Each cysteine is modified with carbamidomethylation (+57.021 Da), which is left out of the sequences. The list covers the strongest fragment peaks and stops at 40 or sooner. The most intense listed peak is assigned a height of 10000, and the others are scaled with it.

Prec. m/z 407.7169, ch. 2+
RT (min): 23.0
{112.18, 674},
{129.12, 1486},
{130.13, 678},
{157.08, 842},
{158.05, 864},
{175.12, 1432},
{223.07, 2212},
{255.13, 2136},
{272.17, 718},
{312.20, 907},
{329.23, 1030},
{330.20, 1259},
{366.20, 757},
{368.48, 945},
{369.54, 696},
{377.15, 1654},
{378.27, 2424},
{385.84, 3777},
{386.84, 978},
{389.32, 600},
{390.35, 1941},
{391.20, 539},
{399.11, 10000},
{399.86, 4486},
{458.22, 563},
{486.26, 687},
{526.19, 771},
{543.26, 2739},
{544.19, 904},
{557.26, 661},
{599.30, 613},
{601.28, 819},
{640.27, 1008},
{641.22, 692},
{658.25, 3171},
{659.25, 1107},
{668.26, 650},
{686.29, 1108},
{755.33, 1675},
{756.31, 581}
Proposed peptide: RGGNTGPR
Match confidence: near certain, 99%
Formula: C31H55N15O11; Theoretical neutral mass: 813.4205 Da; Cleavages seen: 5 of 7; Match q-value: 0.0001; Measured neutral mass: 813.419 Da
Ion assignments: 175.12: y1 | 272.17: y2 | 329.23: y3 | 601.28: y6 | 658.25: y7 | 486.26: b5 | 543.26: b6 | 640.27: b7 | 157.08: y1-H2O | 158.05: y1-NH3 | 255.13: y2-NH3 | 129.12: a1 | 458.22: a5 | 399.11: p-H2O²⁺ | 659.25: y7 isotope

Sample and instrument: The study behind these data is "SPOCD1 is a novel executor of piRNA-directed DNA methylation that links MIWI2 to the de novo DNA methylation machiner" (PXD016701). Material from Mus musculus was analysed. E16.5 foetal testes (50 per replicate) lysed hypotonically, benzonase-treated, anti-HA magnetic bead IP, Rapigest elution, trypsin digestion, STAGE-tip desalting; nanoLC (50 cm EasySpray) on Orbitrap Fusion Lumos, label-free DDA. Conditions of this sample: material: foetal testis; time: embryonic day 16.5; genotype: Spocd1 HA-tagged (Spocd1HA/+); treatment: benzonase; extract: anti-HA immunoprecipitation. The enzyme used for digestion was trypsin. Acquisition details: instrument Orbitrap Fusion Lumos, fragmentation HCD. MS2 resolution: low (0.5 m/z tolerance).